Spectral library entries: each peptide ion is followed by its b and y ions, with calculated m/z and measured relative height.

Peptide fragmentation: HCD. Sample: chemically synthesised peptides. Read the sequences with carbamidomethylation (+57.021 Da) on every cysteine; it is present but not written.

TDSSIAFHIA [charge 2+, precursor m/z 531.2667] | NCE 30
- 203.139 ... 70 "y(2)"
- 217.082 ... 999 "b(2)"
- 304.114 ... 150 "b(3)"
- 336.197 ... 40 "y(6)++"
- 340.198 ... 410 "y(3)"
- 391.146 ... 60 "b(4)"
- 487.266 ... 250 "y(4)"
- 504.230 ... 30 "b(5)"
- 558.303 ... 539 "y(5)"
- 671.388 ... 260 "y(6)"
- 758.420 ... 200 "y(7)"
- 845.452 ... 589 "y(8)"
- 960.479 ... 110 "y(9)"

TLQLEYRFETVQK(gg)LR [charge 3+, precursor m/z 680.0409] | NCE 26
- 175.119 ... 10 "y(1)"
- 215.139 ... 160 "b(2)"
- 288.203 ... 20 "y(2)"
- 343.198 ... 100 "b(3)"
- 379.238 ... 10 "y(5)++"
- 456.282 ... 20 "b(4)"
- 530.341 ... 40 "y(3)"
- 585.324 ... 10 "b(5)"
- 641.327 ... 10 "b(10)++"
- 645.867 ... 30 "y(9)++"
- 658.399 ... 100 "y(4)"
- 727.399 ... 190 "y(10)++"
- 757.468 ... 30 "y(5)"
- 791.920 ... 340 "y(11)++"
- 848.462 ... 649 "y(12)++"
- 858.516 ... 40 "y(6)"
- 904.489 ... 130 "b(7)"
- 912.492 ... 999 "y(13)++"
- 969.034 ... 20 "y(14)++"
- 1180.600 ... 10 "b(9)"

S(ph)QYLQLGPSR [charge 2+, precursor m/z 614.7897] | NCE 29
- 175.119 ... 60 "y(1)"
- 262.151 ... 10 "y(2)"
- 296.064 ... 120 "b(2)"
- 329.188 ... 10 "y(6)++"
- 359.204 ... 150 "y(3)"
- 416.225 ... 629 "y(4)"
- 459.128 ... 230 "b(3)"
- 467.261 ... 30 "y(8)++"
- 529.309 ... 490 "y(5)"
- 572.212 ... 30 "b(4)"
- 657.368 ... 679 "y(6)"
- 770.452 ... 999 "y(7)"
- 933.515 ... 380 "y(8)"

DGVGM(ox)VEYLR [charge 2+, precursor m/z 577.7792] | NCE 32
- 173.056 ... 200 "b(2)"
- 175.119 ... 188 "y(1)"
- 272.124 ... 141 "b(3)"
- 288.203 ... 106 "y(2)"
- 329.146 ... 82 "b(4)"
- 413.710 ... 47 "y(6)++"
- 442.221 ... 35 "y(7)++"
- 451.266 ... 306 "y(3)"
- 476.181 ... 47 "b(5)"
- 491.755 ... 24 "y(8)++"
- 575.249 ... 12 "b(6)"
- 580.309 ... 517 "y(4)"
- 679.377 ... 752 "y(5)"
- 826.413 ... 176 "y(6)"
- 883.434 ... 999 "y(7)"
- 982.503 ... 24 "y(8)"

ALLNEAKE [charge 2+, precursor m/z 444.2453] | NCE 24
- 148.060 ... 60 "y(1)"
- 185.128 ... 420 "b(2)"
- 276.155 ... 70 "y(2)"
- 298.213 ... 50 "b(3)"
- 347.193 ... 90 "y(3)"
- 352.185 ... 180 "y(6)++"
- 408.727 ... 60 "y(7)++"
- 476.235 ... 70 "y(4)"
- 541.298 ... 20 "b(5)"
- 590.278 ... 390 "y(5)"
- 612.335 ... 20 "b(6)"
- 703.362 ... 999 "y(6)"
- 816.446 ... 40 "y(7)"